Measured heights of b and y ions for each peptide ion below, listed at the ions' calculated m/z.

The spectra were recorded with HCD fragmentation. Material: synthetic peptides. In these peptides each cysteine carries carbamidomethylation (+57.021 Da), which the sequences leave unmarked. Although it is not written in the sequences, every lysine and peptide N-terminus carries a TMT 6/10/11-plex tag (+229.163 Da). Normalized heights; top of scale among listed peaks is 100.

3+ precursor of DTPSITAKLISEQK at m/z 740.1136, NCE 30
345.197	99	b1
376.276	81	y1
446.245	59	b2
504.334	34	y2
630.330	15	b4
633.377	15	y3
636.882	70	b8++
652.421	14	y7++
687.940	18	y8++
693.424	88	b9++
720.409	87	y4
738.464	36	y9++
743.414	19	b5
749.966	100	b10++
795.006	6	y10++
833.493	32	y5
844.461	8	b6
858.003	33	b12++
887.048	57	y12++
922.032	10	b13++
937.572	35	y13++
946.577	23	y6

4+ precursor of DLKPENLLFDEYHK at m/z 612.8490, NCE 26
257.171	89	y2++
338.703	56	y3++
376.276	78	y1
394.212	22	y7+++
403.224	44	y4++
408.273	22	b3++
513.335	100	y2
534.272	11	y6++
578.342	22	b6++
634.884	56	b7++
676.398	11	y3
691.426	56	b8++
691.707	33	b13+++
764.961	11	b9++
822.474	78	b10++
886.995	89	b11++
968.527	44	b12++

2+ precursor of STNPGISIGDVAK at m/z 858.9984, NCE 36
317.202	27	b1
376.276	98	y1
418.250	26	b2
447.313	100	y2
532.293	73	b3
546.381	81	y3
593.356	5	y10++
629.346	5	b4
661.408	10	y4
686.367	32	b5
718.430	40	y5
799.451	27	b6
831.514	16	y6
886.483	23	b7
918.546	47	y7
999.567	6	b8
1031.630	8	y8
1056.589	5	b9
1088.651	10	y9
1171.616	44	b10
1185.704	50	y10
1270.684	21	b11
1299.747	5	y11
1341.721	13	b12

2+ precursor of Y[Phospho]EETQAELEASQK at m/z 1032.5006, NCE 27
376.276	84	y1
473.200	34	b1
504.334	39	y2
591.366	67	y3
602.242	36	b2
662.403	100	y4
731.285	42	b3
791.446	43	y5
832.333	20	b4
904.530	57	y6
960.391	40	b5
1104.610	42	y8
1160.471	46	b7
1232.668	16	y9
1273.555	25	b8
1333.716	22	y10
1402.598	38	b9
1462.759	14	y11
1473.635	27	b10
1591.801	11	y12
1688.725	11	b12

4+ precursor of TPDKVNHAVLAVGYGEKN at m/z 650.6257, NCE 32
133.061	2	y1
331.218	2	b1
338.695	1	y4++
417.580	47	b7+++
420.227	4	y5++
441.259	100	b8+++
448.737	2	y6++
450.781	2	b4++
474.282	95	b9+++
490.319	16	y2
498.272	2	y7++
500.316	4	b5++
511.977	64	b10+++
535.656	42	b11+++
543.298	3	b3
557.337	25	b6++
568.678	4	b12+++
587.686	10	b13+++
619.361	8	y3
625.867	12	b7++
661.385	15	b8++
675.385	1	y11++
676.383	29	y4
710.919	13	b9++
767.461	10	b10++
802.980	13	b11++
839.446	9	y5
852.514	3	b12++
881.025	5	b13++
896.468	24	y6
995.536	6	y7
1066.573	4	y8
1179.657	2	y9

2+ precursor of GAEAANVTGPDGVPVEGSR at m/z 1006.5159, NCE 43
175.119	36	y1
262.151	4	y2
287.192	35	b1
319.172	62	y3
358.229	41	b2
448.215	9	y4
487.271	98	b3
547.283	3	y5
558.308	63	b4
629.346	51	b5
644.336	39	y6
743.389	80	b6
800.426	100	y8
842.457	19	b7
915.453	3	y9
943.505	9	b8
1000.526	7	b9
1012.506	4	y10
1069.527	8	y11
1170.575	7	y12
1212.606	4	b11
1269.643	6	y13
1368.696	1	b13
1383.686	1	y14
1454.723	2	y15

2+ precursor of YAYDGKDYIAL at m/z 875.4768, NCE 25
393.234	14	b1
464.271	10	b2
578.824	6	b6++
627.334	5	b3
636.337	90	b7++
717.869	33	b8++
742.361	47	b4
774.411	100	b9++
809.930	74	b10++
1008.593	30	y7
1123.620	3	y8
1286.683	5	y9
1357.720	6	y10

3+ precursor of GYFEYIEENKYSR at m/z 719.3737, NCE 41
175.119	29	y1
262.151	7	y2
287.192	21	b1
391.740	2	y4++
425.214	7	y3
448.761	17	y5++
450.255	32	b2
513.282	14	y6++
577.804	2	y7++
597.323	32	b3
634.346	3	y8++
715.878	11	y9++
726.366	100	b4
780.399	3	y10++
782.472	3	y4
853.933	8	y11++
866.453	6	b10++
889.429	50	b5
896.515	10	y5
935.465	2	y12++
991.501	10	b12++
1002.513	14	b6
1025.558	11	y6
1131.556	11	b7
1154.600	17	y7
1260.599	5	b8
1267.684	12	y8
1374.641	2	b9
1430.748	7	y9
1559.790	3	y10
1706.859	2	y11

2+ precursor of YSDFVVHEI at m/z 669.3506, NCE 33
261.145	2	y2
393.234	4	b1
398.203	51	y3
480.266	2	b2
497.272	7	y4
539.282	48	b7++
595.292	27	b3
603.803	37	b8++
742.361	37	b4
841.429	80	b5
940.498	100	b6
1077.557	2	b7

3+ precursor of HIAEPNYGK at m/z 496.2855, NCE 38
240.660	11	b2++
276.179	17	b3++
298.684	2	y3++
340.700	9	b4++
367.229	85	b1
376.276	40	y1
389.226	12	b5++
404.232	4	y5++
433.297	100	y2
446.248	3	b6++
480.313	45	b2
551.350	41	b3
596.361	50	y3
680.393	53	b4
710.403	23	y4
807.456	10	y5
891.489	8	b6